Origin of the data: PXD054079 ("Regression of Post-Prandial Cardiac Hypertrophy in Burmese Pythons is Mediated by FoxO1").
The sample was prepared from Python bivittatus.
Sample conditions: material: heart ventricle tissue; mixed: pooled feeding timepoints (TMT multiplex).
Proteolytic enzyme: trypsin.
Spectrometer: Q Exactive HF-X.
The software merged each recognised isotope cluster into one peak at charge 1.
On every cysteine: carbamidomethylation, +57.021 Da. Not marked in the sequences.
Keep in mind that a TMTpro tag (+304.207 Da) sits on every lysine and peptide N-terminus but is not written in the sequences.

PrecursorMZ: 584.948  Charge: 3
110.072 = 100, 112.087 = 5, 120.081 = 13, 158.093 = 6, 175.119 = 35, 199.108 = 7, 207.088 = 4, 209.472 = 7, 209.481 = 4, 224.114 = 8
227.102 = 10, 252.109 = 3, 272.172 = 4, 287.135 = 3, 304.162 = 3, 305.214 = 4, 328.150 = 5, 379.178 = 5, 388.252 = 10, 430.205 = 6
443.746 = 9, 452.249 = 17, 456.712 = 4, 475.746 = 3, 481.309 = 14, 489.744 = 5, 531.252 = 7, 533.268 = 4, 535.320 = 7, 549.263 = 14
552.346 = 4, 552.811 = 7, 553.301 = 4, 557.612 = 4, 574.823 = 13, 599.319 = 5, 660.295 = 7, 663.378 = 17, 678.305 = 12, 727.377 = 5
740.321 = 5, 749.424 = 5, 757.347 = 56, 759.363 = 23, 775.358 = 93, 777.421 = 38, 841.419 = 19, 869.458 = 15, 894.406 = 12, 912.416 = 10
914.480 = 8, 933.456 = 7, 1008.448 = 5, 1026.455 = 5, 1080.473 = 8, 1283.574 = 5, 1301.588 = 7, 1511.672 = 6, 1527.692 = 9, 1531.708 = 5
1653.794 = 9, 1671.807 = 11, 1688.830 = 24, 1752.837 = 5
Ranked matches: no peptide assigned
Observed mass: 1751.822 Da